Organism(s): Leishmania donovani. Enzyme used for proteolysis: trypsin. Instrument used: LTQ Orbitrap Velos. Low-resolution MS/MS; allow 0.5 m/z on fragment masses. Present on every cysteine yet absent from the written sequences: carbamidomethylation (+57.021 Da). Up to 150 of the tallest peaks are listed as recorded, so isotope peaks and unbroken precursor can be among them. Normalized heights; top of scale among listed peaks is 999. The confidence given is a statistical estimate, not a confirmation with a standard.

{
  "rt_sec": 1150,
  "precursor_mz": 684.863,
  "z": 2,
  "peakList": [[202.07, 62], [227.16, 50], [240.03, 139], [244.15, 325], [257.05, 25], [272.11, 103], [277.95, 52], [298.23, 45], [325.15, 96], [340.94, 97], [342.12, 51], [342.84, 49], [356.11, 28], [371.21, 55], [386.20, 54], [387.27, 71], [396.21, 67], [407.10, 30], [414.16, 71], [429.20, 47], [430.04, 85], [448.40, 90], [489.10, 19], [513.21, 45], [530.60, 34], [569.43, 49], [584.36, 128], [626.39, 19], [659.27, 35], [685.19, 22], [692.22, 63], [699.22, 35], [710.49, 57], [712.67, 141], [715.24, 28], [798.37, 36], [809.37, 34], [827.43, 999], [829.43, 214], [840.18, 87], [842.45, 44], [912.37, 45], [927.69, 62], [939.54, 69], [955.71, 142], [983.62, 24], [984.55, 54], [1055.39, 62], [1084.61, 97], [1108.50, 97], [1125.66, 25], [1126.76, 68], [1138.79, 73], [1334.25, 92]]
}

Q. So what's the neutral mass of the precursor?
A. It is 1367.711 Da, since (m/z − 1.00728) × 2 gives that value.

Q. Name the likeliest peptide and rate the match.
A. AAAAEKPAEGSAAPK [0.99]

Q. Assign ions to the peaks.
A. 827.43 y(9), 244.15 y(2), 955.71 y(10), 1108.50 b(13)-NH3, 1084.61 y(11), 414.16 b(5), 396.21 b(5)-H2O, 710.49 b(8), 227.16 y(2)-NH3, 513.21 y(6)-NH3, 298.23 y(3)-NH3, 659.27 y(7), 809.37 y(9)-H2O, 1125.66 b(13), 983.62 b(11)

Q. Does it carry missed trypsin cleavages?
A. Zero missed sites.

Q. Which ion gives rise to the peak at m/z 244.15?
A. What appears at m/z 244.15 is y(2), namely the last 2 residues (PK), charge 1+.

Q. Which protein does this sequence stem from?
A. Uncharacterized protein (LDBPK_365330, E9BUP1), residues 456 to 470 (other genes whose proteins hold it: 4).

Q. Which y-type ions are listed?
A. y2, y7, y9, y10 and y11.